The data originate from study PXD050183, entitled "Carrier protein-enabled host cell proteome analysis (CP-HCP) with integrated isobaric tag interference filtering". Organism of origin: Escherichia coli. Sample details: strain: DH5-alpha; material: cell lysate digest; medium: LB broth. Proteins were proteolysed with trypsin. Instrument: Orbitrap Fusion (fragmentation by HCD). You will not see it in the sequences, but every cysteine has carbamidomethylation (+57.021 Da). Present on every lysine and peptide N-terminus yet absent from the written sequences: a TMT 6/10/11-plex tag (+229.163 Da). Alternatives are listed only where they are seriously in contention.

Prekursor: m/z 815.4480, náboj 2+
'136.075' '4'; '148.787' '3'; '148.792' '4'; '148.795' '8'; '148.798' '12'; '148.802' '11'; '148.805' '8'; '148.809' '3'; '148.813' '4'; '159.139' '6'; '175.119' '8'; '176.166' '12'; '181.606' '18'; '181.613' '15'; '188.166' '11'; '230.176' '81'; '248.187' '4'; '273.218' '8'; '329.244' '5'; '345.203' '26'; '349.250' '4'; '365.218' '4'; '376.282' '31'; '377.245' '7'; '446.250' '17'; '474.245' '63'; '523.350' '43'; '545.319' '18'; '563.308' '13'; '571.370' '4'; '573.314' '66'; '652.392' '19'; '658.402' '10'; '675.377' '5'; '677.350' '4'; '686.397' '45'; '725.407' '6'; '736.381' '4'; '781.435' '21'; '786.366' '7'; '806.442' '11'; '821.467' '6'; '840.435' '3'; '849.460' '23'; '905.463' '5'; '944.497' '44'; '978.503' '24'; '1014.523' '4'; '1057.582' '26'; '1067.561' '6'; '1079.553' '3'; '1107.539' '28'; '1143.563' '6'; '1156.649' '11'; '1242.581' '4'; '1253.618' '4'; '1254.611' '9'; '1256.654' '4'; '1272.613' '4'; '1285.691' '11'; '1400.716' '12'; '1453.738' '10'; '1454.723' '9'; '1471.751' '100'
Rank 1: DEVIYEEFK
Match probability: 99%
Modifications: only the fixed ones | Chemical formula: C70[13C]8H118N12[15N]2O23 | Calculated monoisotopic mass: 1628.8703 Da | Share of listed intensity explained: 55% | Bonds covered: 8 of 8 | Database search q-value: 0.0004 | Protein's organism: Escherichia coli | Neutral mass: 1628.881 Da | Order not shown by the fragments: none
Fragment ions:
- Imm-Y, 136.075
- b1, 345.203
- y1, 376.282
- a2, 446.250
- b2, 474.245
- y2, 523.350
- a3, 545.319
- b3, 573.314
- y3, 652.392
- a4, 658.402
- b4, 686.397
- y4, 781.435
- precursor-H2O^2, 806.442
- a5, 821.467
- b5, 849.460
- y5, 944.497
- b6, 978.503
- y6, 1057.582
- a7, 1079.553
- b7, 1107.539
- y7, 1156.649
- b8, 1254.611
- y8, 1285.691